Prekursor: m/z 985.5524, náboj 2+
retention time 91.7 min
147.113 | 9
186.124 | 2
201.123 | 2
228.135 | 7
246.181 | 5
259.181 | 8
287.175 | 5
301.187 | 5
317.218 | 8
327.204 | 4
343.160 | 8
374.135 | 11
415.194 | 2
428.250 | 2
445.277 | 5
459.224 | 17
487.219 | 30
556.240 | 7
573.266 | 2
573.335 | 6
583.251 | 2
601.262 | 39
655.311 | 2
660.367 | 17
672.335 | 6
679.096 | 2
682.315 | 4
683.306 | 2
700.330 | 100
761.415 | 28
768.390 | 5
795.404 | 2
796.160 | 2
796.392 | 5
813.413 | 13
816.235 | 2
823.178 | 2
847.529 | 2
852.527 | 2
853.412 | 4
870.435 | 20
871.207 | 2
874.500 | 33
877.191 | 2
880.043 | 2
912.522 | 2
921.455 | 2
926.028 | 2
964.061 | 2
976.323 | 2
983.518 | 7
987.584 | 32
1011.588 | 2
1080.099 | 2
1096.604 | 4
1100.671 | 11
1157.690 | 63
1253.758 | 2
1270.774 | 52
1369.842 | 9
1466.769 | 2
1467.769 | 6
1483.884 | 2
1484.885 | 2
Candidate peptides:
#1 [-17.0265]-QFDLNVLGLLLTSQQAVK (very high, 99%)
PTMs: cyclisation to pyroglutamate on the N-terminus
Molecular formula: C90H148N22O27
Share of listed intensity explained: 89%
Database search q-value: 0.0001
From protein: Sll5079 protein (sll5079, Q6ZEQ1)
Position in protein: 134-151
Organism: Synechocystis sp.
Observed mass: 1969.090 Da
Annotated peaks: 147.113 -> y1; 246.181 -> y2; 317.218 -> y3; 445.277 -> y4; 573.335 -> y5; 660.367 -> y6; 761.415 -> y7; 874.500 -> y8; 987.584 -> y9; 1100.671 -> y10; 1157.690 -> y11; 1270.774 -> y12; 1369.842 -> y13; 1483.884 -> y14; 374.135 -> b3; 487.219 -> b4; 601.262 -> b5; 700.330 -> b6; 813.413 -> b7; 870.435 -> b8; 983.518 -> b9; 1096.604 -> b10; 428.250 -> y4-NH3; 1253.758 -> y12-NH3; 583.251 -> b5-H2O; 682.315 -> b6-H2O; 683.306 -> b6-NH3; 795.404 -> b7-H2O; 796.392 -> b7-NH3; 853.412 -> b8-NH3; 459.224 -> a4; 573.266 -> a5; 672.335 -> a6; 228.135 -> int LN; 327.204 -> int LNV; 343.160 -> int DLN; 415.194 -> int SQQA; 1484.885 -> y14 iso1

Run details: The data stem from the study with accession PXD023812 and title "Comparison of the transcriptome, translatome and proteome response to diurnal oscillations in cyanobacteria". Taxon: Synechocystis sp. PCC 6803 substr. GT-I. The sample: strain: PCC 6803 substrain GT-I; material: cells; medium: BG-11; setting: turbidostat photobioreactor, artificial day-night light regime, 7% CO2. Digestion of the proteins employed trypsin. The spectra come from Q Exactive HF, and fragmentation was by HCD.